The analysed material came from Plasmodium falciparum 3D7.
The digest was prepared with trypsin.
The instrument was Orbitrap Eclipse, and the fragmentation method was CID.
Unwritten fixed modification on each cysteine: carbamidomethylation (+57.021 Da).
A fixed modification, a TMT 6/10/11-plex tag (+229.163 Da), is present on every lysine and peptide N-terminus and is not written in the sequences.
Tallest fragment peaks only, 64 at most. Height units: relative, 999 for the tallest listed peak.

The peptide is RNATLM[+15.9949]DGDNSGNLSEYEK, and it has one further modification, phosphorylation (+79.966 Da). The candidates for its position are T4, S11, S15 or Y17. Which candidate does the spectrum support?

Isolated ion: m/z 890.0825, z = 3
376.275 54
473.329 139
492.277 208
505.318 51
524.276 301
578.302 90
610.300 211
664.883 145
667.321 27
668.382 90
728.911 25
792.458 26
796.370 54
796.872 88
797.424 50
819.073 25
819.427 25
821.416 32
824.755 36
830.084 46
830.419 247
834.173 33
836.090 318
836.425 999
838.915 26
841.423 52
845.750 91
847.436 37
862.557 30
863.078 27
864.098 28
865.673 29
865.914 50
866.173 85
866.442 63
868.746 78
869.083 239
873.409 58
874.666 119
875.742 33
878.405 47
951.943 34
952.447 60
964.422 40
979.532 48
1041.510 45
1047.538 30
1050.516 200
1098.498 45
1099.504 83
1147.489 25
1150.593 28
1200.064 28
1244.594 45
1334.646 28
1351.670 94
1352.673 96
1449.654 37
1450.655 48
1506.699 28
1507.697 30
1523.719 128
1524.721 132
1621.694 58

When tested against y3 at 668.382 and y4 at 797.424, the placement at S15 holds and the placement at Y17 does not. Putting the modification on S15 matches b13++ at 796.370 and y5 at 964.422; putting it on S11 does not. Looking at b7++ at 524.276, b9++ at 610.300 and y12 at 1621.694, the match is with S15, not with T4. With the modification at S15, the peptide reads RNATLM[+15.9949]DGDNSGNLS[+79.9663]EYEK.

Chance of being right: 99%
Annotated peaks:
- 376.275: y1 +K
- 505.318: y2 +E
- 668.382: y3 +Y
- 797.424: y4 +E
- 964.422: y5 +S[+79.9663]
- 1449.654: y10
- 1621.694: y12 +GD
- 1047.538: b7
- 524.276: b7++
- 610.300: b9++ +GD
- 667.321: b10++ +N
- 796.370: b13++ +SGN
- 866.442: y5-H3PO4
- 979.532: y6-H3PO4
- 1150.593: y8-H3PO4
- 1351.670: y10-H3PO4
- 1523.719: y12-H3PO4
- 951.943: b16-H3PO4++
- 868.746: precursor-CH4SO+++
- 796.872: b13++ M+1
- 952.447: b16-H3PO4++ M+1
- 1352.673: y10-H3PO4 M+1
- 1450.655: y10 M+1
- 1524.721: y12-H3PO4 M+1